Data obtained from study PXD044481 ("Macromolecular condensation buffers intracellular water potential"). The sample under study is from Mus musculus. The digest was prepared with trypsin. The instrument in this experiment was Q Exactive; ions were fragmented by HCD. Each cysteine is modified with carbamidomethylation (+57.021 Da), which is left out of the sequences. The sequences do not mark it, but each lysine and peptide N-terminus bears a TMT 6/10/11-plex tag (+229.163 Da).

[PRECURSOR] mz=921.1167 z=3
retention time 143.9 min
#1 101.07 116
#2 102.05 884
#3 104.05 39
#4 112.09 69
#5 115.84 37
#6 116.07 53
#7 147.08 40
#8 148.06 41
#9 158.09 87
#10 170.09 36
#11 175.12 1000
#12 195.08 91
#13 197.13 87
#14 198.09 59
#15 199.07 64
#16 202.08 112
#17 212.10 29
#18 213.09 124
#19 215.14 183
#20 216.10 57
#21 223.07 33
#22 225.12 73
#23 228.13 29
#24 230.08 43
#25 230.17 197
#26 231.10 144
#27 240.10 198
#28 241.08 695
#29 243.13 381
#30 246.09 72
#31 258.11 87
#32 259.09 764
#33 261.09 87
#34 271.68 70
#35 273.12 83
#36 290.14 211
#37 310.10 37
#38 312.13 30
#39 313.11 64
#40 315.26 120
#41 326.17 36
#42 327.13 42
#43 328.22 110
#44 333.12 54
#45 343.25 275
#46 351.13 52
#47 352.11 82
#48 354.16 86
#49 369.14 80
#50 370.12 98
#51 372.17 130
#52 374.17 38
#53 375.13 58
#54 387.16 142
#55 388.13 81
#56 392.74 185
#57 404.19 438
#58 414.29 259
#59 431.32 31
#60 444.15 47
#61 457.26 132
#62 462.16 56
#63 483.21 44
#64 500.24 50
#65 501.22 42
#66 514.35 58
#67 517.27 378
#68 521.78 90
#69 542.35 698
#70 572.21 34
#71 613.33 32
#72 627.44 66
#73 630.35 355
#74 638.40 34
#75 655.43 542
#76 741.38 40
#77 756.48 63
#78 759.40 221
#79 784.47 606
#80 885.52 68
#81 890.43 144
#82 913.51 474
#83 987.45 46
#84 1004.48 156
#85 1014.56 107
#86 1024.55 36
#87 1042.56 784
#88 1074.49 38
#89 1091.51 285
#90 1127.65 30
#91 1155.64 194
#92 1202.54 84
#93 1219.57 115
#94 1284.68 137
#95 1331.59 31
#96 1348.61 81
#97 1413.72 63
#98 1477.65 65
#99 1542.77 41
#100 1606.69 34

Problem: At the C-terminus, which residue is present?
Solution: R (arginine).

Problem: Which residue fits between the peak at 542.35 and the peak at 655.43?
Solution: Subtraction gives 113.08, which matches the residue mass of leucine or isoleucine (L/I) (113.08).

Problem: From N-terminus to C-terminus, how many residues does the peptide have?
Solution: It has 21 residues.

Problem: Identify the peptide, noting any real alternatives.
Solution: IAQLEEELEEEQSNMELLNDR (near certain)

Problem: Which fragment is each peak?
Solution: 175.12 y1 | 290.14 y2 | 404.19 y3 | 517.27 y4 | 630.35 y5 | 759.40 y6 | 890.43 y7 | 1004.48 y8 | 1091.51 y9 | 1219.57 y10 | 1348.61 y11 | 1477.65 y12 | 1606.69 y13 | 343.25 b1 | 414.29 b2 | 542.35 b3 | 655.43 b4 | 784.47 b5 | 913.51 b6 | 1042.56 b7 | 1155.64 b8 | 1284.68 b9 | 1413.72 b10 | 1542.77 b11 | 158.09 y1-17 | 273.12 y2-17 | 387.16 y3-17 | 500.24 y4-17 | 613.33 y5-17 | 741.38 y6-18 | 987.45 y8-17 | 1074.49 y9-17 | 1202.54 y10-17 | 1331.59 y11-17 | 638.40 b4-17 | 1024.55 b7-18 | 315.26 a1 | 514.35 a3 | 627.44 a4 | 756.48 a5 | 885.52 a6 | 1014.56 a7 | 1127.65 a8 | 198.09 internal QS-18 | 202.08 internal SN | 215.14 internal LE-28 | 216.10 internal QS | 225.12 internal LE-18 | 228.13 internal LN | 230.08 internal ND | 231.10 internal EE-28 | 240.10 internal EQ-18 | 241.08 internal EE-18 | 243.13 internal LE | 246.09 internal NM | 258.11 internal EQ | 259.09 internal EE | 261.09 internal ME | 333.12 internal SNM | 354.16 internal LEE-18 | 370.12 internal EEE-18 | 372.17 internal LEE | 374.17 internal MEL | 375.13 internal NME | 388.13 internal EEE | 462.16 internal SNME | 501.22 internal LEEE | 101.07 imm(Q) | 102.05 imm(E) | 104.05 imm(M) | 112.09 imm(R-17) | 230.17 cleaved tag